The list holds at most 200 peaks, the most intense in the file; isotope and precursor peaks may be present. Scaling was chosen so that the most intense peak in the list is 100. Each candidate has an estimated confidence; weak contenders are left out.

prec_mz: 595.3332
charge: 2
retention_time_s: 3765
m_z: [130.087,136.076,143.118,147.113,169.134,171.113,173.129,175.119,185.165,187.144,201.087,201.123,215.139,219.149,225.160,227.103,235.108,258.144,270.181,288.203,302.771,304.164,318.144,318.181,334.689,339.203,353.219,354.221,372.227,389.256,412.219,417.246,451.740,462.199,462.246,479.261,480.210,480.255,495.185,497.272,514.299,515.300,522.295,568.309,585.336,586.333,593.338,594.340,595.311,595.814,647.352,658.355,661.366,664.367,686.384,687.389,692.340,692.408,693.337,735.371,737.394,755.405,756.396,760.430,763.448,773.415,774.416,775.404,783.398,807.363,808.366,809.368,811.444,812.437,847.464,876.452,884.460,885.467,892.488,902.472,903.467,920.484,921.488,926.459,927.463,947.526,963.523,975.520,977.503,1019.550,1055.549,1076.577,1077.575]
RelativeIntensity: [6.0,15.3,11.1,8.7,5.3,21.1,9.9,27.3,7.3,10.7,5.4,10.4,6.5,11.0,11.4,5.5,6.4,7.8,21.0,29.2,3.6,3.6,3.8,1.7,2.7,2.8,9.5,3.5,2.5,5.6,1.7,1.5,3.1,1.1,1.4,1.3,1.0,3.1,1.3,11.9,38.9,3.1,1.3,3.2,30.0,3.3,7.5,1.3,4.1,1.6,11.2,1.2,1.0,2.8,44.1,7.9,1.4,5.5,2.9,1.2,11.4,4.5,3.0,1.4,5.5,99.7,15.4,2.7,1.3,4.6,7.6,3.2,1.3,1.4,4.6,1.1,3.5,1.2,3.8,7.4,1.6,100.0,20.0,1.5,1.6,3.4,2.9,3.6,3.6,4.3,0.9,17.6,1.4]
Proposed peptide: LGVFSTAPEIR, secure, 99%
Chemical formula: C54H88N14O16; Theoretical neutral mass: 1188.6503 Da; Precursor mass error: +1.3 ppm; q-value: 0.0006; Precursor neutral mass: 1188.652 Da; Order not fixed by the main ion series: none
Peak labels: 920.48 y(8), 773.42 b(8), 686.38 y(6), 514.30 y(4), 585.34 y(5), 288.20 y(2), 175.12 y(1), 171.11 b(2), 270.18 b(3), 921.49 y(8) iso1, 1076.58 y(10), 774.42 b(8) iso1, 497.27 y(4)-NH3, 143.12 a(2), 687.39 y(6) iso1, 235.11 internal FS, 389.26 a(4), 227.10 internal PE, 755.41 b(8)-H2O, 1019.55 y(9), 304.16 internal GVF, 884.46 b(9)-H2O, 568.31 y(5)-NH3, 451.74 y(8)-H2O++, 515.30 y(4) iso1, 756.40 y(7)-NH3, 334.69 y(6)-H2O++, 417.25 b(4), 1077.58 y(10) iso1, 885.47 b(9)-H2O iso1, 658.36 b(7)-H2O

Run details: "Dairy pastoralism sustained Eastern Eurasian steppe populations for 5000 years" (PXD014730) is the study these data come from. Sample details: organism: Homo sapiens (ancient); material: dental calculus; extract: demineralized, SP3 protein extraction. The protein sample was treated with trypsin for digestion. MS instrument: Q Exactive.